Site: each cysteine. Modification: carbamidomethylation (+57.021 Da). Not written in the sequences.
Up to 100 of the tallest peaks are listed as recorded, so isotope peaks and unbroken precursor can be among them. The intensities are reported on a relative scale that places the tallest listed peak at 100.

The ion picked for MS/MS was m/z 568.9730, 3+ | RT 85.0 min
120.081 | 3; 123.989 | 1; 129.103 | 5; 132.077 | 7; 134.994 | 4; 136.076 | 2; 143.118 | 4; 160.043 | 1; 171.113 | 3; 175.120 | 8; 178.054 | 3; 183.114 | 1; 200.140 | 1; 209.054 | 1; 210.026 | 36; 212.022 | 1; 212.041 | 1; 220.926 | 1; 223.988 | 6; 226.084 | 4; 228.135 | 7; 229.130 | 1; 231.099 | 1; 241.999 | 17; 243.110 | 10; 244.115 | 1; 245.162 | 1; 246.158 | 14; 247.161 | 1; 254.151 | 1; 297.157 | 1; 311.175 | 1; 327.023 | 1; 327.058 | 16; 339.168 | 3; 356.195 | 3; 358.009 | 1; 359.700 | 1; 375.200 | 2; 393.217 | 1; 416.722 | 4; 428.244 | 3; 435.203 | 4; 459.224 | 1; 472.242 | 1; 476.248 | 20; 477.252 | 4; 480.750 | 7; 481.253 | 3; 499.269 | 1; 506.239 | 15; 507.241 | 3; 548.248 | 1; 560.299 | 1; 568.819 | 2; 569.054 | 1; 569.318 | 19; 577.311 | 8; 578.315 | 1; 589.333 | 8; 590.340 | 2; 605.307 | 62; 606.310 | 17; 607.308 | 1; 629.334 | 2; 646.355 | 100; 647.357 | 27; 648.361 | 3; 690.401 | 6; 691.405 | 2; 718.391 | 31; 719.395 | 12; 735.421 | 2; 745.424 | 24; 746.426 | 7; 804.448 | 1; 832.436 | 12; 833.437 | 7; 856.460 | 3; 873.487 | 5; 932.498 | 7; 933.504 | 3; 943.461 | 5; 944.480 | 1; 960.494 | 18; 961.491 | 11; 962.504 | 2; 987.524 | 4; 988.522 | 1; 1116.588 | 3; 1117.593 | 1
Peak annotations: 175.120 y_1 +R, 246.158 y_2 +A, 375.200 y_3 +E, 476.248 y_4 +T, 589.333 y_5 +I, 646.355 y_6 +G, 745.424 y_7 +V, 873.487 y_8 +Q, 987.524 y_9 +N, 435.203 b_3 +RYD, 506.239 b_4 +A, 605.307 b_5 +V, 718.391 b_6 +I, 359.700 b_6^2+, 832.436 b_7 +N, 416.722 b_7^2+, 960.494 b_8 +Q, 480.750 b_8^2+, 1116.588 b_10 +VG, 229.130 y_2-NH3, 459.224 y_4-NH3, 629.334 y_6-NH3, 856.460 y_8-NH3, 428.244 y_8-H2O^2+, 943.461 b_8-NH3, 472.242 b_8-NH3^2+, 577.311 a_5, 690.401 a_6, 932.498 a_8, 143.118 internal AV-CO, 171.113 internal AV, 200.140 internal IN-CO, 228.135 internal IN, 231.099 internal TE, 243.110 internal NQ, 356.195 internal INQ, 136.076 imm(Y), 244.115 internal NQ isotope, 247.161 y_2 isotope, 477.252 y_4 isotope, 481.253 b_8^2+ isotope, 507.241 b_4 isotope, 578.315 a_5 isotope, 590.340 y_5 isotope, 606.310 b_5 isotope, 607.308 b_5 2nd isotope, 647.357 y_6 isotope, 648.361 y_6 2nd isotope, 691.405 a_6 isotope, 719.395 b_6 isotope, 746.426 y_7 isotope, 833.437 b_7 isotope, 933.504 a_8 isotope, 961.491 b_8 isotope, 988.522 y_9 isotope, 1117.593 b_10 isotope
Shortlist:
* RYDAVINQVGITEAR (prob. 99%)
Molecular formula: C73H121N23O24 | Calculated monoisotopic mass: 1703.8955 Da | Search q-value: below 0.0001 | Order taken from the database: R1-D3

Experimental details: Proteins were cut into peptides with trypsin. The measurements were made on Q Exactive.